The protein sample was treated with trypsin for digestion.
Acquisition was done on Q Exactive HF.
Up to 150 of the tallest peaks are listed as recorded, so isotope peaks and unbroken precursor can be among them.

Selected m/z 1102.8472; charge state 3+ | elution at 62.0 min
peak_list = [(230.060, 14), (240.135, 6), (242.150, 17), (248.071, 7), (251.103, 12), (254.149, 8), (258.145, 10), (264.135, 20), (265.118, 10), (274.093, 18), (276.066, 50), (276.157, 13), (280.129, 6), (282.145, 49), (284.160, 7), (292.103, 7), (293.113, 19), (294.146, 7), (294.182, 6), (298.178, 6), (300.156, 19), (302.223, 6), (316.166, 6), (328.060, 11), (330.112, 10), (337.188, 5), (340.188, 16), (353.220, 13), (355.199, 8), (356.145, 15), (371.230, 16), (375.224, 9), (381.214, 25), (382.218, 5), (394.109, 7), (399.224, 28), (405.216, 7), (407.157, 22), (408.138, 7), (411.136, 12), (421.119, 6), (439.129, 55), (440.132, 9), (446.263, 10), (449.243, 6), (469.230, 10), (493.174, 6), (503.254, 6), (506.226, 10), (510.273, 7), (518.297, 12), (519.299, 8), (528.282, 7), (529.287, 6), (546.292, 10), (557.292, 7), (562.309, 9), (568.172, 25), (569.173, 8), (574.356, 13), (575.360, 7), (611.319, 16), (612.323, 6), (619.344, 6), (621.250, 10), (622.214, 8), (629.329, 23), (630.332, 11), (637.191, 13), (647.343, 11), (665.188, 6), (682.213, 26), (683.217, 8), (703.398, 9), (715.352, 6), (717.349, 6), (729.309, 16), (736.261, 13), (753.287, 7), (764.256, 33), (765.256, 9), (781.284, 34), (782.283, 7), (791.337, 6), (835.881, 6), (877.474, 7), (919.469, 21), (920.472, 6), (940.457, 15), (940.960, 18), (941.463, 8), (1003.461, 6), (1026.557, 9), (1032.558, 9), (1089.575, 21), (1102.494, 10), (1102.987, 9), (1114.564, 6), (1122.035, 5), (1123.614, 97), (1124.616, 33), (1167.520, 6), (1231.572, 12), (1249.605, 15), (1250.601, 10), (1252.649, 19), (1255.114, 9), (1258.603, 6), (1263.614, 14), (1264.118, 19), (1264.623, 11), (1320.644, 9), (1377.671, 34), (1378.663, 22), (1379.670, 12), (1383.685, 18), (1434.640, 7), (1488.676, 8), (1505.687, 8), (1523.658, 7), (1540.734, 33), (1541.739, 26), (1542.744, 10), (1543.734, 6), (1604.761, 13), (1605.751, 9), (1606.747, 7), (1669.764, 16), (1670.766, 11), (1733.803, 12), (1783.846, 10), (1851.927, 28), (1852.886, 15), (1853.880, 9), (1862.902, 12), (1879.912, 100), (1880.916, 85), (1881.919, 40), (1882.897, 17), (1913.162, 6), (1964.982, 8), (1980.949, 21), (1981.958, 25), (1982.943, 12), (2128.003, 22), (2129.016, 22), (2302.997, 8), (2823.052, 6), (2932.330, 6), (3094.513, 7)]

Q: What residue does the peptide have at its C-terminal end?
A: K, that is, lysine.

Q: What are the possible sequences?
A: C[Carbamidomethyl]DYENVPTTVFTPLEYGAC[Carbamidomethyl]GLSEEKAVEK (firm)

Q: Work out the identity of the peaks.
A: 1879.912 y17; 1880.916 y17 isotope; 439.129 b3; 276.066 b2; 282.145 PTT-H2O internal; 1881.919 y17 2nd isotope; 1377.671 y13; 781.284 b6; 764.256 b6-NH3; 1540.734 y14; 399.224 VPTT internal; 1541.739 y14 isotope; 682.213 b5; 1981.958 y18 isotope; 568.172 b4; 2129.016 y19 isotope; 1378.663 y13 isotope; 2128.003 y19; 407.157 YEN internal; 1089.575 y10; 1980.949 y18; 919.469 y8; 293.113 YE internal; 300.156 PTT internal; 1264.118 y23(2+) isotope; 940.960 y17(2+) isotope; 1669.764 y15; 340.188 PLE internal; 1249.605 y11; 940.457 y17(2+); 1263.614 y23(2+); 276.157 y2; 574.356 y5; 411.136 a3; 1862.902 y17-NH3; 1379.670 y13 2nd isotope; 1264.623 y23(2+) 2nd isotope; 647.343 PTTVFT internal; 1670.766 y15 isotope; 1542.744 y14 2nd isotope; 1250.601 y11 isotope; 265.118 YE-CO internal; 446.263 y4; 506.226 YENV internal; 546.292 PTTVF internal; 258.145 y2-H2O; 440.132 b3 isotope; 703.398 y6; 1255.114 y23-NH3(2+); 765.256 b6-NH3 isotope; 375.224 y3; 1032.558 y9; 1320.644 y12; 569.173 b4 isotope; 941.463 y17(2+) 2nd isotope; 683.217 b5 isotope; 782.283 b6 isotope; 575.360 y5 isotope; 408.138 DYE internal; 753.287 a6; 248.071 a2; 920.472 y8 isotope; 665.188 b5-NH3; 421.119 b3-H2O; 449.243 TTVF internal; 2932.330 b26; 503.254 PLEY internal; 298.178 VPT internal

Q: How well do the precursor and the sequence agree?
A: m/z calculated: 1102.8442. Resulting error: +2.7 ppm.

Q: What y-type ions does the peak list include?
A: y2, y3, y4, y5, y6, y8, y9, y10, y11, y12, y13, y14, y15, y17, y18, y19 and y23.

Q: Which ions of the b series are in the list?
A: b2, b3, b4, b5, b6 and b26.

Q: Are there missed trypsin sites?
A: 1: after K25.